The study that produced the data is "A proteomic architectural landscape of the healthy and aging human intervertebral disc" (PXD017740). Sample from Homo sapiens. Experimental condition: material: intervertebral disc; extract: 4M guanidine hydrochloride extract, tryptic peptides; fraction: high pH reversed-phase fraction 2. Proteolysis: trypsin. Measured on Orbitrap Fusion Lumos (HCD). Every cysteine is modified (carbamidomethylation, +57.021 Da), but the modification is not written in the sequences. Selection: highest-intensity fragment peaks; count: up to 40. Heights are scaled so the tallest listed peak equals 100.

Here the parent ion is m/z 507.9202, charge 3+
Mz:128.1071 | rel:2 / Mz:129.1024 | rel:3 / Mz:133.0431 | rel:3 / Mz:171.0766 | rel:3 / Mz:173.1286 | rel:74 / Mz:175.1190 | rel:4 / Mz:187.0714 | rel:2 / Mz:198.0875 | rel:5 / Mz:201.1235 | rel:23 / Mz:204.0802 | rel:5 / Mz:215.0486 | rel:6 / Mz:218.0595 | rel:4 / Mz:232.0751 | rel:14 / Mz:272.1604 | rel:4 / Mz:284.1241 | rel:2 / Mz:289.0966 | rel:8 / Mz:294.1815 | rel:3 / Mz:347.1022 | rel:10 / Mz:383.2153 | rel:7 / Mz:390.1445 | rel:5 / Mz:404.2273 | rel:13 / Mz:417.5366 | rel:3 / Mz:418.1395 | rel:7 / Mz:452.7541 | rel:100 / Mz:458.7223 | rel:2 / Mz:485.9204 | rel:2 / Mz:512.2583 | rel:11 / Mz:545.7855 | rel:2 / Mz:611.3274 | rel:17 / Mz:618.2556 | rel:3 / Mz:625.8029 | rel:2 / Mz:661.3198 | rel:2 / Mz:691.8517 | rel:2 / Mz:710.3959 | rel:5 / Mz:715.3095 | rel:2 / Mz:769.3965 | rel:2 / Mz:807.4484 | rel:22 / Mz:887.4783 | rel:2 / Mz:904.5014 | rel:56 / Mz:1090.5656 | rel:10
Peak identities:
y1: 175.1190
y3: 383.2153
y4: 512.2583
y5: 611.3274
y6: 710.3959
y7: 807.4484
y7++: 404.2273
y8: 904.5014
y8++: 452.7541
y10: 1090.5656
y10++: 545.7855
y11++: 625.8029
y11+++: 417.5366
y12++: 661.3198
b2: 201.1235
b3: 272.1604
b6: 618.2556
b7: 715.3095
y8-NH3: 887.4783
a2: 173.1286
int(GE): 187.0714
int(AC-CO): 204.0802
int(CG): 218.0595
int(AC): 232.0751
int(GEP): 284.1241
int(ACG): 289.0966
int(PPV): 294.1815
int(CGE): 347.1022
int(ACGE): 418.1395
C(cam) immonium: 133.0431
Putative peptide: TVACGEPPVVEHAR (confidence 99%)
Modifications: only the fixed ones; From protein: Aggrecan core protein (ACAN, P16112); Protein positions: 2444-2457; Organism: Homo sapiens; Precursor neutral mass: 1520.739 Da; Specificity: one end was not made by the enzyme; Order not shown by the fragments: T1-V2, G5-E6, H12-A13